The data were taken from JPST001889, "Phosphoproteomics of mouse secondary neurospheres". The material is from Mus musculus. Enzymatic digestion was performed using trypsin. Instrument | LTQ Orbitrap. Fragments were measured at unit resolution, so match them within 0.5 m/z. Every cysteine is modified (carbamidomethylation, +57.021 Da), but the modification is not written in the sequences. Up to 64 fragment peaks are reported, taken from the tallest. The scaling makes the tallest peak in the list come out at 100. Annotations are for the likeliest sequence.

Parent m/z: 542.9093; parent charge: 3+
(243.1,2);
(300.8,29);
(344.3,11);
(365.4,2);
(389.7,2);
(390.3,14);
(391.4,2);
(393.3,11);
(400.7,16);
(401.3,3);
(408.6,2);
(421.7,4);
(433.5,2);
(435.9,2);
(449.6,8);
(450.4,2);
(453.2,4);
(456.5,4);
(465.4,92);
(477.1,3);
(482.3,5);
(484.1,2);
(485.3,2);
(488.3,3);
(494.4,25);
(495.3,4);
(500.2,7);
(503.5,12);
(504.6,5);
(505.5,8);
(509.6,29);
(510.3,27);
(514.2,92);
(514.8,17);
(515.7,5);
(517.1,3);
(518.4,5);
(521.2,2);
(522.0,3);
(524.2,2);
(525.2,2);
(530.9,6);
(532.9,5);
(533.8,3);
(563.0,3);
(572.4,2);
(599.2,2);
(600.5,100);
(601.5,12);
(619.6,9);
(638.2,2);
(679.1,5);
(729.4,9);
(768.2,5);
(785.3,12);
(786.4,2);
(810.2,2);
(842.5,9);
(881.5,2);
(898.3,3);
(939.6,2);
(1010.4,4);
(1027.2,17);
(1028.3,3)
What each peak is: {"y6^2": 300.8, "b6-98^2": 344.3, "y4": 390.3, "y4 iso1": 391.4, "b6^2": 393.3, "b7-98^2": 400.7, "y8^2": 421.7, "b7^2": 449.6, "b8-98^2": 465.4, "b3": 484.1, "y5": 503.5, "y5 iso1": 504.6, "prec-98^3": 510.3, "b8^2": 514.2, "y6": 600.5, "y6 iso1": 601.5, "b10^2": 619.6, "y7": 729.4, "b6-17": 768.2, "b6": 785.3, "b6 iso1": 786.4, "y8": 842.5, "b7": 898.3, "b8-17": 1010.4, "b8": 1027.2, "b8 iso1": 1028.3}
Best match: CRS[+79.9663]PGM[+15.9949]LEPLGSAR, 99%
Modifications: phosphorylation on S3 and oxidation on M6; Monoisotopic mass: 1625.7055 Da; Intensity explained: 74%; Bonds covered: 6 of 13; From protein: Serine/arginine repetitive matrix protein 2 (Srrm2, Q8BTI8); Location: 2082-2095; Stretches of unproven order: C1-S3, P4-M6, G11-R14